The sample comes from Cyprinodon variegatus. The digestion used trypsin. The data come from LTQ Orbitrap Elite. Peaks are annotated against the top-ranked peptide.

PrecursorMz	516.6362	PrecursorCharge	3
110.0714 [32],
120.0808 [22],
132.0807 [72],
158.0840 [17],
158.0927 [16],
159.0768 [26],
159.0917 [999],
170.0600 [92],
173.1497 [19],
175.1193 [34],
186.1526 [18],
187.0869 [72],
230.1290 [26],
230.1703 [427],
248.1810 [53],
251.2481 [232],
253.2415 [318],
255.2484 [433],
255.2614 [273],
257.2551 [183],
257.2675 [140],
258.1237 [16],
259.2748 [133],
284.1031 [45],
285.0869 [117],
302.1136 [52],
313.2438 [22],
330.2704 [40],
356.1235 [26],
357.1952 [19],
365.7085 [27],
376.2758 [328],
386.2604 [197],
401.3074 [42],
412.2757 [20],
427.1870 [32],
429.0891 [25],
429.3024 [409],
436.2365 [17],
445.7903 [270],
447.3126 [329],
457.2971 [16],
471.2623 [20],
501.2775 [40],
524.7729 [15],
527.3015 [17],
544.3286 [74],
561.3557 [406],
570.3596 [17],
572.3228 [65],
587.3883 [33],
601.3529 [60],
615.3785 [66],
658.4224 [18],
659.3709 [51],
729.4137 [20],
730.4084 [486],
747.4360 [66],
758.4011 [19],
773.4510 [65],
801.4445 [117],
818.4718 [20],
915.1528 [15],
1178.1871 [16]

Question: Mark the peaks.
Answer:
mz,ion
159.0917,W immonium
230.1290,internal AW-CO
230.1703,intact tag
258.1237,internal AW
302.1136,internal WD
357.1952,b4-NH3^2
365.7085,b4^2
376.2758,y1
401.3074,a2
412.2757,b2-NH3
429.3024,b2
447.3126,y2
544.3286,y3-NH3
561.3557,y3
587.3883,a3
615.3785,b3
659.3709,internal K(tmt)WD
730.4084,b4
747.4360,y4
773.4510,a5
801.4445,b5
818.4718,y5

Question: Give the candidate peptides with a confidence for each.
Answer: AK(tmt)WDAWNAK(tmt) (prob. 90%)

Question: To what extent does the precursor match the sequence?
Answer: Theoretical m/z 516.6293; mass error +13.3 ppm.

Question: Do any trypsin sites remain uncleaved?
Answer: 1 altogether: after K2.